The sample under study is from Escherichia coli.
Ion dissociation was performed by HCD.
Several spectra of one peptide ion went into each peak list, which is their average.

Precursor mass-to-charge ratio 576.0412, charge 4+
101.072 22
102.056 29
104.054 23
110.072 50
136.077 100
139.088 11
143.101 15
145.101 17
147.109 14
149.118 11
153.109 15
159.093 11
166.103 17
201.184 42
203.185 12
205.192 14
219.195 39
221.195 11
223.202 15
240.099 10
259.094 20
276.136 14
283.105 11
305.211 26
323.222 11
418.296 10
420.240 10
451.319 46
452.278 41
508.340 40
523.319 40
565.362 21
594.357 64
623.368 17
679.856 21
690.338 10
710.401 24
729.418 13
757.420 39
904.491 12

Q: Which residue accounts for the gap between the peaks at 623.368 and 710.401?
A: The peaks are 87.033 apart, matching serine (S) with residue mass 87.032.

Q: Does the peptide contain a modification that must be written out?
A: Yes, record an iTRAQ 8-plex tag on the N-terminus, deamidation on N13 and an iTRAQ 8-plex tag on K15.

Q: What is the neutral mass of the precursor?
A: Neutral mass: 2300.136 Da; formula: (m/z − 1.00728) × 4.

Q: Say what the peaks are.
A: [(136.077, "immonium Y"), (594.357, "b3"), (451.319, "y1"), (452.278, "b1"), (523.319, "b2"), (508.340, "y2"), (757.420, "b4"), (102.056, "immonium E"), (305.211, "cleaved tag"), (710.401, "y4"), (104.054, "immonium M"), (101.072, "immonium Q"), (623.368, "y3"), (276.136, "FQ internal"), (729.418, "a4"), (904.491, "b5"), (690.338, "y10-18^2+")]

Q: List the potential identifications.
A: (itraq8)-FAAYFQQGNMESN(deam)GK(itraq8)
How sure: high
Alternative assignments: none in contention

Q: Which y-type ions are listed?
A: y1, y2, y3 and y4.

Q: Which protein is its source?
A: Glucose-6-phosphate isomerase (pgi, P0A6T1), residues 345 to 359.

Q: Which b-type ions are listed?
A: b1, b2, b3, b4 and b5.

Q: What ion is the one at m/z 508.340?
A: The peak at m/z 508.340 comes from y2, that is, the last 2 residues (GK), charge 1+.